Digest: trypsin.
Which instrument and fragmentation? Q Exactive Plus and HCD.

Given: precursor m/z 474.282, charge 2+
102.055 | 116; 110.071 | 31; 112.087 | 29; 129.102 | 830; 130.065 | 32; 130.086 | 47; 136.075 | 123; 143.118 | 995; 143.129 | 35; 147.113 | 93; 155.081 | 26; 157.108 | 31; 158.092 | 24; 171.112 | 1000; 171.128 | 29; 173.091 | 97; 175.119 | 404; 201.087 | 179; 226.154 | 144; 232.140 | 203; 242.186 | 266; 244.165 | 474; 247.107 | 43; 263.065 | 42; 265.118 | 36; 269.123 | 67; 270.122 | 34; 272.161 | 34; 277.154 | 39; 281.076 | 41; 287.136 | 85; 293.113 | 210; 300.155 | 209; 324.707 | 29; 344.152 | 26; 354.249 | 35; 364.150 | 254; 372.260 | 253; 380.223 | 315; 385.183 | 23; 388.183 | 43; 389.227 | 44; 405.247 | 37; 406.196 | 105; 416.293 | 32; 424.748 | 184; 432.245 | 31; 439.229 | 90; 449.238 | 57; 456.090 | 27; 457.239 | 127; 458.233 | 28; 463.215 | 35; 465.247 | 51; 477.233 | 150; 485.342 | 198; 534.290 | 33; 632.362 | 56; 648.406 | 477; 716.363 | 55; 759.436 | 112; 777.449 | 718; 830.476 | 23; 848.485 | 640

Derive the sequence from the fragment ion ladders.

With m/z 474.282 and charge 2+, the precursor has a neutral mass of 946.549 Da.

We read the y series from the C-terminus, starting from water plus a proton (19.018):
y1 147.113: +128.095 = K
y2 244.165: +97.052 = P
y3 372.260: +128.095 = K
y4 485.342: +113.082 = L/I
y5 648.406: +163.064 = Y
y6 777.449: +129.043 = E
y7 848.485: +71.036 = A
From the final y ion to the full peptide (MH+): 99.07 = V

b series from the N-terminal end, starting value H+ (1.007):
b2 171.112: +170.105 = a gap that could be A + V, or G + L/I
b3 300.155: +129.043 = E
b4 463.215: +163.060 = Y

The assignment is VAEYLKPK, and calculation gives its mass as 946.549 Da. Note that the steps do not separate L from I.

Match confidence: high, 99%
Fragment annotation: 102.055 imm(E) | 129.102 y1-H2O | 130.086 y1-NH3 | 136.075 imm(Y) | 143.118 a2 | 147.113 y1 | 171.112 b2 | 173.091 int AE-CO | 201.087 int AE | 226.154 y2-H2O | 242.186 int LK | 244.165 y2 | 265.118 int EY-CO | 272.161 a3 | 277.154 int YL | 293.113 int EY | 300.155 b3 | 324.707 y5^2+ | 354.249 y3-H2O | 364.150 int AEY | 372.260 y3 | 380.223 y6-H2O^2+ | 388.183 int EYL-H2O | 389.227 y6^2+ | 405.247 int YLK | 406.196 int EYL | 424.748 y7^2+ | 463.215 b4 | 477.233 int AEYL | 485.342 y4 | 534.290 int EYLK | 648.406 y5 | 759.436 y6-H2O | 777.449 y6 | 830.476 y7-H2O | 848.485 y7